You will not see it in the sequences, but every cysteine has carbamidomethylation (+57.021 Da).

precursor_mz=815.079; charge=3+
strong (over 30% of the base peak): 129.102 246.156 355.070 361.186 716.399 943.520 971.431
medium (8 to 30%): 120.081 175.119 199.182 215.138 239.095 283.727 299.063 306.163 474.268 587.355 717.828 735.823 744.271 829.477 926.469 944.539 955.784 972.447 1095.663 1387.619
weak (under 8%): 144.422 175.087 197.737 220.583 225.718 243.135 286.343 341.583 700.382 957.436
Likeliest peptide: VKPAEEDSDITSDINLELLN[Deamidated]AR
Match confidence: 0.90
Molecular formula: C103H171N27O41
Calculated mass: 2442.2126 Da
Cleavages seen: 10 of 21
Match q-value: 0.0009
Precursor neutral mass: 2442.215 Da
Fragment ions: 175.119 [y1]; 215.138 [internal IT]; 243.135 [internal LE]; 246.156 [y2]; 361.186 [y3]; 474.268 [y4]; 587.355 [y5]; 716.399 [y6]; 829.477 [y7]; 943.520 [y8]; 971.431 [b9]; 1387.619 [b13]

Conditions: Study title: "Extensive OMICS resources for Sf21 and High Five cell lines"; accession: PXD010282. Species in the dataset: Spodoptera frugiperda and Trichoplusia ni. Sample conditions: strain: High Five; material: cells; extract: tryptic peptides, high pH reversed-phase prefractionated; method: MaxQuant Andromeda peak list, HCD FTMS. Digestion enzyme: trypsin. Where isotope peaks gave a fragment's charge, it was converted to its singly charged m/z.